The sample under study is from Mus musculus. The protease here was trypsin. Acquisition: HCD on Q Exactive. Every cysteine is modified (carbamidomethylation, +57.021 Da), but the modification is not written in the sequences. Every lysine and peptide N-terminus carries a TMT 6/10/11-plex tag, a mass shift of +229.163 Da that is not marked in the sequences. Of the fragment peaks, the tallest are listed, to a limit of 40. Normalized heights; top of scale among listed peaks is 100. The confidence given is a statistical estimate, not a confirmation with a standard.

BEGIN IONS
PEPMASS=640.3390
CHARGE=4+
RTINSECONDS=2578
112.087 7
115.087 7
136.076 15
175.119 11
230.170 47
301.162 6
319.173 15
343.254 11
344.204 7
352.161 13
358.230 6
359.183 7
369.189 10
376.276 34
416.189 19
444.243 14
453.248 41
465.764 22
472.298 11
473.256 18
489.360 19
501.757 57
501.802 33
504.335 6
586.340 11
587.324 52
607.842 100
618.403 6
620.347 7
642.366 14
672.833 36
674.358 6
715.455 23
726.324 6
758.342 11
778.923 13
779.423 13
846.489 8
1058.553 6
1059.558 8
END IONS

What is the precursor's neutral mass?
2557.327 Da, found by subtracting 1.00728 from the m/z and multiplying the difference by 4.

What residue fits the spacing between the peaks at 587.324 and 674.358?
That is a gap of 87.034, so it matches serine (S) (residue mass 87.032).

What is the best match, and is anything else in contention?
#1 LEDSGRN[Deamidated]NLDPDRMPEIK (confident)

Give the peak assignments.
112.087 [imm R-NH3]; 230.170 [whole tag]; 301.162 [int(SGR)]; 343.254 [b1]; 358.230 [y4++]; 369.189 [int(PDR)]; 376.276 [y1]; 416.189 [int(DSGR)]; 444.243 [b6++]; 472.298 [b2]; 489.360 [y2]; 501.757 [b7++]; 501.802 [y6++]; 587.324 [b3]; 607.842 [y8++]; 618.403 [y3]; 672.833 [b10++]; 674.358 [b4]; 715.455 [y4]; 726.324 [int(PDRMPE)]; 778.923 [y11++]; 779.423 [y11++ isotope]; 846.489 [y5]

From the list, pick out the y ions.
y1, y2, y3, y4, y5, y6, y8 and y11.

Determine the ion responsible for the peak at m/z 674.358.
m/z 674.358, ion b4, the first 4 residues (LEDS), charge 1+.

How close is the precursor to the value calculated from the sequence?
Expected m/z 640.3376; deviation +2.2 ppm.